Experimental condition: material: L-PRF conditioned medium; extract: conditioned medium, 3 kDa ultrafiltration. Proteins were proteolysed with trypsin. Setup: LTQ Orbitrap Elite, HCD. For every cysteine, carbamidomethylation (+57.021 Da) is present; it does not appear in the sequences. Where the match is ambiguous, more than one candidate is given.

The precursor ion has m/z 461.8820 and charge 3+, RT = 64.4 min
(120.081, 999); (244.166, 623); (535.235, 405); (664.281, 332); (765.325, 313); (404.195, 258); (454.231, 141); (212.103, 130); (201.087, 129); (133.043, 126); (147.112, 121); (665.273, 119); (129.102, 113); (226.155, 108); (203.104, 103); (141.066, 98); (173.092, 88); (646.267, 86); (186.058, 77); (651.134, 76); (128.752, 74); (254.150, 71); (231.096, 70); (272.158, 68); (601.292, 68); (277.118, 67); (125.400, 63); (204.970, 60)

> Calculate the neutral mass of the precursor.
Computed: 1382.624 Da. Method: (m/z − 1.00728) × 3.

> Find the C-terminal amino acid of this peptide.
Lysine, K.

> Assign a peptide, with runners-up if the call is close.
LGTAEFTEMCPK
Posterior probability: 99%

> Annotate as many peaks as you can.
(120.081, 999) imm(F); (244.166, 623) y2; (535.235, 405) y4; (664.281, 332) y5; (765.325, 313) y6; (404.195, 258) y3; (454.231, 141) b5-H2O; (212.103, 130) unknown; (201.087, 129) int(AE); (133.043, 126) imm(C(cam)); (147.112, 121) y1; (665.273, 119) unknown; (129.102, 113) y1-H2O; (226.155, 108) y2-H2O; (203.104, 103) int(TE-CO); (141.066, 98) unknown; (173.092, 88) int(TA); (646.267, 86) y5-H2O; (186.058, 77) unknown; (651.134, 76) unknown; (128.752, 74) unknown; (254.150, 71) b3-H2O; (231.096, 70) int(TE); (272.158, 68) b3; (601.292, 68) b6-H2O; (277.118, 67) int(EF); (125.400, 63) unknown; (204.970, 60) unknown

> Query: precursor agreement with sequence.
With a calculated m/z of 461.8810, the error comes to +2.3 ppm.